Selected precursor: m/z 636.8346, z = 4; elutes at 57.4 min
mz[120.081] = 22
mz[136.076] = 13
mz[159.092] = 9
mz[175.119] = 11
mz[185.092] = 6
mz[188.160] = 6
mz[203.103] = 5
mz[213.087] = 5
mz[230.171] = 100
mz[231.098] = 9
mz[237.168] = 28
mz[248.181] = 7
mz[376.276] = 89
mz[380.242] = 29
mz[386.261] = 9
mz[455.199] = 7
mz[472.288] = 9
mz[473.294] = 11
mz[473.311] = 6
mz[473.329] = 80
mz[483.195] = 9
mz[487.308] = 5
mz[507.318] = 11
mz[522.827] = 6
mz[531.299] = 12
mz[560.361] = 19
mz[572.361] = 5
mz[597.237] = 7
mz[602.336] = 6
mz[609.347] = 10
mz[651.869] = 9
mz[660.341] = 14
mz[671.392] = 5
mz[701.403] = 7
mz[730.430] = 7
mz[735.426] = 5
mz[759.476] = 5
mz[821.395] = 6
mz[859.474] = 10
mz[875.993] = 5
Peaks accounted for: 376.276 -> y1 +K[+229.1629] | 473.329 -> y2 +P | 237.168 -> y2++ | 560.361 -> y3 +S | 483.195 -> b6 | 597.237 -> b7 +N | 821.395 -> b14++ | 671.392 -> y4-H2O | 455.199 -> a6 | 185.092 -> internal SP | 203.103 -> internal TE-CO | 213.087 -> internal TE-H2O | 231.098 -> internal TE | 473.294 -> internal K[+229.1629]D | 572.361 -> internal VK[+229.1629]D | 602.336 -> internal K[+229.1629]DE | 701.403 -> internal VK[+229.1629]DE | 159.092 -> immonium W | 230.171 -> intact tag
First choice: GGSGSHNWGTVK[+229.1629]DELTESPK[+229.1629], high
Modified residues: a TMT 6/10/11-plex tag on K12 and a TMT 6/10/11-plex tag on K20 | Theoretical neutral mass: 2543.3022 Da | Cleavages seen: 6 of 19 | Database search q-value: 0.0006 | Protein's organism: Mus musculus | Observed mass: 2543.309 Da | Residues the ladder does not order: G1-H6, W8-E14, L15-E17

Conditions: Derived from Mus musculus. Sample conditions: material: liver. Peptides were generated by digestion with trypsin. Acquisition was done on Q Exactive HF.